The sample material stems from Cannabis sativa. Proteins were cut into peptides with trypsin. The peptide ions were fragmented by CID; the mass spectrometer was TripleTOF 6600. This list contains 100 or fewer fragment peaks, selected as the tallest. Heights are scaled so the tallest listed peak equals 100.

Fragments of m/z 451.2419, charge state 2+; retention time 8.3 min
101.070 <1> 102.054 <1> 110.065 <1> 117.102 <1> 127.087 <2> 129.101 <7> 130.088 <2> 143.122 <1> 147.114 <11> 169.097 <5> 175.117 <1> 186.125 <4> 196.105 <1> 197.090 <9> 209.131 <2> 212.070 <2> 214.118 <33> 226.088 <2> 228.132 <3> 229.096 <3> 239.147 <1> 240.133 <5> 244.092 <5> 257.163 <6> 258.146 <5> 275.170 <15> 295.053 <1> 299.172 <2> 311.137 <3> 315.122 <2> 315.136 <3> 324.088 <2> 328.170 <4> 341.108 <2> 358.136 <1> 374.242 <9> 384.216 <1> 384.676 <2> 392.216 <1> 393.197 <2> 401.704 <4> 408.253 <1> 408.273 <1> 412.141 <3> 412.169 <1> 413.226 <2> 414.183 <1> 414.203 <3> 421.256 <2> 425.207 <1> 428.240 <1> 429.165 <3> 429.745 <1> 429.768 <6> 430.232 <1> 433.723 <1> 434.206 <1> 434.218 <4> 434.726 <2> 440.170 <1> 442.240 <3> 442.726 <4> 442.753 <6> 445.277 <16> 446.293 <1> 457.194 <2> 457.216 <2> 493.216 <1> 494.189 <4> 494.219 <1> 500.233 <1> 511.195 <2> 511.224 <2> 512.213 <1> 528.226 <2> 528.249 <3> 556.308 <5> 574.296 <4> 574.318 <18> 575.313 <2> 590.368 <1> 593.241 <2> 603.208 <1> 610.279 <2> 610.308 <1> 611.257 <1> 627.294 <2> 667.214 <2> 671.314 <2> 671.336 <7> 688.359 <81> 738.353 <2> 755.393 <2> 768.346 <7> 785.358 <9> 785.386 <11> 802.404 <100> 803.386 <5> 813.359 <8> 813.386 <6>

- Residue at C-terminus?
  Lysine, i.e. K.

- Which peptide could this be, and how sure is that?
  VNNEAVQK [firm, 99%]

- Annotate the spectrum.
  y1 at 147.114 | y2 at 275.170 | y3 at 374.242 | y4 at 445.277 | y5 at 574.318 | y6 at 688.359 | y7 at 802.404 | y7 2+ at 401.704 | b2 at 214.118 | y1-H2O at 129.101 | y1-NH3 at 130.088 | y2-H2O at 257.163 | y2-NH3 at 258.146 | y5-H2O at 556.308 | y6-NH3 at 671.336 | y7-NH3 at 785.386 | y7-NH3 2+ at 393.197 | b2-H2O at 196.105 | b2-NH3 at 197.090 | b3-NH3 at 311.137 | b4-NH3 at 440.170 | b6-NH3 at 610.279 | a2 at 186.125 | precursor-H2O 2+ at 442.240 | precursor-NH3 2+ at 442.726 | internal VQ at 228.132 | internal NE at 244.092 | internal AVQ at 299.172 | internal NNE at 358.136 | imm(Q) at 101.070 | imm(E) at 102.054

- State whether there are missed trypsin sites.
  No, none.

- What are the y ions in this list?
  y1, y2, y3, y4, y5, y6 and y7.

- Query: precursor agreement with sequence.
  Calc. m/z 451.2405, error +3.0 ppm.

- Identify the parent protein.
  5-methyltetrahydropteroyltriglutamate--homocysteine S-methyltransferase (G4B88_008947, A0A7J6HQF4), residues 393 to 400 (other genes whose proteins hold it: 1).